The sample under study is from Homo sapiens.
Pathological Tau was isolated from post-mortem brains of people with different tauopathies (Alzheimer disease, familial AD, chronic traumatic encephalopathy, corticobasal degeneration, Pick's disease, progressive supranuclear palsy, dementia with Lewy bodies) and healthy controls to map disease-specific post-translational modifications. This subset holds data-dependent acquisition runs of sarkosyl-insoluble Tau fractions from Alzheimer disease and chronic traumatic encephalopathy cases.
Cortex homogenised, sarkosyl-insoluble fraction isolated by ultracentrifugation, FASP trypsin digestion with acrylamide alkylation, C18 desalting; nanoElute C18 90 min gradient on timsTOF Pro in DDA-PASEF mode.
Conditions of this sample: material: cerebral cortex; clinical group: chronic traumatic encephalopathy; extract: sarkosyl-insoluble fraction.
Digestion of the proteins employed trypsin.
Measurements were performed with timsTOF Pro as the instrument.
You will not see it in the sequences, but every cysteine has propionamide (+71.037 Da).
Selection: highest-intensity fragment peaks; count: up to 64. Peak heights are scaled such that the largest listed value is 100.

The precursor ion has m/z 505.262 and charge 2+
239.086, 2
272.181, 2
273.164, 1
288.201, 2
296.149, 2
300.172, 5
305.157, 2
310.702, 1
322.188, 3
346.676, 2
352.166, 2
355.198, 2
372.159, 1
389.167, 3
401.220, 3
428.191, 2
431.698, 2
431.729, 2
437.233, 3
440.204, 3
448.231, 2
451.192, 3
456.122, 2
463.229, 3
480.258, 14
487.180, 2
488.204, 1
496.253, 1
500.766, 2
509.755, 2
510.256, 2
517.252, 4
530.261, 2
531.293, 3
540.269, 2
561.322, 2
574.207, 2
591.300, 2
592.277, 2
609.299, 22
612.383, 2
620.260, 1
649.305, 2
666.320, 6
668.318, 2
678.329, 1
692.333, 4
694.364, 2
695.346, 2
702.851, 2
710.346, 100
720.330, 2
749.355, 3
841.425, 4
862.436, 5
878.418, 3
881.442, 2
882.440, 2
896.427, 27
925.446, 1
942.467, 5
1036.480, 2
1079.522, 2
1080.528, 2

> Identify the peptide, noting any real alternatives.
1. IWTESAFR - 99%

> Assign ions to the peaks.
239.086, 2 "?"
272.181, 2 "?"
273.164, 1 "?"
288.201, 2 "?"
296.149, 2 "y5-18(2+)"
300.172, 5 "b2"
305.157, 2 "y5(2+)"
310.702, 1 "?"
322.188, 3 "y2"
346.676, 2 "y6-18(2+)"
352.166, 2 "?"
355.198, 2 "?"
372.159, 1 "?"
389.167, 3 "int TESA"
401.220, 3 "b3"
428.191, 2 "?"
431.698, 2 "?"
431.729, 2 "?"
437.233, 3 "?"
440.204, 3 "y7-17(2+)"
448.231, 2 "?"
451.192, 3 "?"
456.122, 2 "?"
463.229, 3 "y4-17"
480.258, 14 "y4"
487.180, 2 "?"
488.204, 1 "?"
496.253, 1 "precursor-18(2+)"
500.766, 2 "?"
509.755, 2 "?"
510.256, 2 "?"
517.252, 4 "?"
530.261, 2 "b4"
531.293, 3 "?"
540.269, 2 "?"
561.322, 2 "?"
574.207, 2 "?"
591.300, 2 "?"
592.277, 2 "y5-17"
609.299, 22 "y5"
612.383, 2 "?"
620.260, 1 "?"
649.305, 2 "?"
666.320, 6 "?"
668.318, 2 "?"
678.329, 1 "?"
692.333, 4 "y6-18"
694.364, 2 "?"
695.346, 2 "?"
702.851, 2 "?"
710.346, 100 "y6"
720.330, 2 "?"
749.355, 3 "?"
841.425, 4 "?"
862.436, 5 "?"
878.418, 3 "y7-18"
881.442, 2 "?"
882.440, 2 "?"
896.427, 27 "y7"
925.446, 1 "?"
942.467, 5 "?"
1036.480, 2 "?"
1079.522, 2 "?"
1080.528, 2 "?"

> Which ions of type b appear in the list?
b2, b3 and b4.

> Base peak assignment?
At m/z 710.346 the ion is y6, which denotes the last 6 residues (TESAFR), charge 1+.